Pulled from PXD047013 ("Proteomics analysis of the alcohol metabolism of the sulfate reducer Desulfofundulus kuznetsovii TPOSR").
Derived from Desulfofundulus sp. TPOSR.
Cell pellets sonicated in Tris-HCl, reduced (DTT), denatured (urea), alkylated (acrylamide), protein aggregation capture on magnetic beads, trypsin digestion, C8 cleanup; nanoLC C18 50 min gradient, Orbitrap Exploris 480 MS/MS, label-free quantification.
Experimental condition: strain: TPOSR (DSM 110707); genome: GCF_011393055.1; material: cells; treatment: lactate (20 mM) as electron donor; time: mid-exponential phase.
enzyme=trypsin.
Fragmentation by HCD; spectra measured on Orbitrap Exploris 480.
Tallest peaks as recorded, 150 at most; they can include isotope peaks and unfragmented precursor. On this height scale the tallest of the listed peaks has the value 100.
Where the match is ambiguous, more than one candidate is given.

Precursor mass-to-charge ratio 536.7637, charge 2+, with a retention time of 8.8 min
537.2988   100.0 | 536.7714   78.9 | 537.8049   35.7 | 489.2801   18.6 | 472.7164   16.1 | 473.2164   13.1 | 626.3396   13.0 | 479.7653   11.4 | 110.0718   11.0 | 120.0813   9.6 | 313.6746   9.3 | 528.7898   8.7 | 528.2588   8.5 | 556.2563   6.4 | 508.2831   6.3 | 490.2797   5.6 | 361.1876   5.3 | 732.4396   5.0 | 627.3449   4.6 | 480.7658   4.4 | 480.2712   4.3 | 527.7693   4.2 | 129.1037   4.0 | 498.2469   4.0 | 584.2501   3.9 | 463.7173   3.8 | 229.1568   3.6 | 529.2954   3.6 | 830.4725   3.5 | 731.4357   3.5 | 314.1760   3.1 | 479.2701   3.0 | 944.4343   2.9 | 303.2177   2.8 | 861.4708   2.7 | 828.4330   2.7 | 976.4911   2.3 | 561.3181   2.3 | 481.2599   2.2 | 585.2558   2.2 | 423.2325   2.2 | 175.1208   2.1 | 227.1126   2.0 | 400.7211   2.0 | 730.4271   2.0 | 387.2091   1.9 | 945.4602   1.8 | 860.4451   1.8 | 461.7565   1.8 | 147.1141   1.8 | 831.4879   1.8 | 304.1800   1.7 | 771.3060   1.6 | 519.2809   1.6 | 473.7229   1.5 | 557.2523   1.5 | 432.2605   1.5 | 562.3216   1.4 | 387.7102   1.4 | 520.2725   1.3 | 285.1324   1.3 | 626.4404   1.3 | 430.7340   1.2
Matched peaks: 110.0718: immonium H, 120.0813: immonium F, 129.1037: y1-H2O+, 147.1141: y1+, 303.2177: y2+, 313.6746: y5++, 314.1760: y5++ 13C, 387.2091: y6++, 387.7102: y6++ 13C, 432.2605: y3+, 463.7173: b8++, 473.2164: int(TSFH), 489.2801: y4+, 490.2797: y4+ 13C, 528.2588: prec-NH3++, 556.2563: a5+, 584.2501: b5+, 585.2558: b5+ 13C, 626.3396: y5+, 627.3449: y5+ 13C, 860.4451: y7+
Sequences that fit:
  (-17.03)-QTSFHGERK (99%)
Modified residues: cyclisation to pyroglutamate on the N-terminus
Elemental formula: C46H69N15O15
Explained intensity: 27%
From protein: Molybdopterin oxidoreductase Fe4S4 domain-containing protein (SAMN02745219_03253, A0A1M6LVR9)
Observed mass: 1071.513 Da
Order not fixed by the main ion series: Q1-T2